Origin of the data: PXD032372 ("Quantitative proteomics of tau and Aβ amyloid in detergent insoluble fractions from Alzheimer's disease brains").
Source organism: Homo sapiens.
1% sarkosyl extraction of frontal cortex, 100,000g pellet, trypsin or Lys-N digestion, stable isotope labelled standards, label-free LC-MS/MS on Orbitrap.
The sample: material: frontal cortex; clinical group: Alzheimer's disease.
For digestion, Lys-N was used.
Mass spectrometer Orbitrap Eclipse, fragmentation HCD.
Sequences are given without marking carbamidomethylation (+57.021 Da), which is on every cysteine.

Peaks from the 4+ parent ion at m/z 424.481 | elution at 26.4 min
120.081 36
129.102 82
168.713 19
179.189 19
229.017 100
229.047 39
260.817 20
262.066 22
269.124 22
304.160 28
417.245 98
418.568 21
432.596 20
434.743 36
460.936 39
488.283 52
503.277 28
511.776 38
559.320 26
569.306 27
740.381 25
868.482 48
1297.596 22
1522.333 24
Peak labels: y2 (304.16); y3 (417.25); y4 (488.28); y5 (559.32); b7 (868.48); b7++ (434.74); b9++ (511.78); int(PGN) (269.12); immonium F (120.08)
Best hit: KFARHVEPGNAAIRE
Match probability: 90%
Mods: none
Elemental formula: C74H119N25O21
Bonds covered: 6 of 14
Precursor neutral mass: 1693.895 Da
Residues whose order the peaks leave open: K1-E7, P8-G9, R14-E15